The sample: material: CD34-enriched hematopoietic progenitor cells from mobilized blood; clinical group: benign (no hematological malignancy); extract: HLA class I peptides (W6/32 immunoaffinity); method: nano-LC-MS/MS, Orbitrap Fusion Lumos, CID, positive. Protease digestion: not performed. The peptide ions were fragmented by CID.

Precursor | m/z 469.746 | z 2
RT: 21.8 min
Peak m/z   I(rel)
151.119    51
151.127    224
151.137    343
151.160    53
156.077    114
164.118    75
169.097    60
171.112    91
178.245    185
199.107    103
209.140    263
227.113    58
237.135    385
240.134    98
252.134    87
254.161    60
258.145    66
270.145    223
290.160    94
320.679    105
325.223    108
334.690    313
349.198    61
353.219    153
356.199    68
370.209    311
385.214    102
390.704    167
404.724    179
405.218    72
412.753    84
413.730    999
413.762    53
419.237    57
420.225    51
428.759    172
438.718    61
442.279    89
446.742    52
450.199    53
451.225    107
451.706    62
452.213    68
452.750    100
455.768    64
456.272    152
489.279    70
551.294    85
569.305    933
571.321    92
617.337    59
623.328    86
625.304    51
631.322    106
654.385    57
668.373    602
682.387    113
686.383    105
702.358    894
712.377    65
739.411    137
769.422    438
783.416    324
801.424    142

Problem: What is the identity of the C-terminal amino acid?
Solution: H, histidine.

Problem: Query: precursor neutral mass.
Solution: 937.477 Da, which is the difference m/z − 1.00728 multiplied by 2.

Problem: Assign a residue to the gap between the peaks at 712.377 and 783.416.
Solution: Delta = 71.039; match: alanine (A) (residue mass 71.037).

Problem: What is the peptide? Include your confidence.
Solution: HVAGFTVAH
How sure: almost certain, 99%

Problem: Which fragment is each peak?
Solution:
- 156.077: y1
- 209.140: a2
- 227.113: y2
- 237.135: b2
- 290.160: b3-H2O
- 631.322: y6
- 702.358: y7
- 712.377: b7
- 783.416: b8
- 801.424: y8

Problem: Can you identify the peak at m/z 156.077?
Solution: That's y1 at m/z 156.077, in other words the last residue (H), charge 1+.

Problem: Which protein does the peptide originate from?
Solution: Oxaloacetate tautomerase FAHD2B, mitochondrial (FAHD2B, Q6P2I3), residues 181 to 189; the same sequence is also encoded elsewhere (other genes: 1).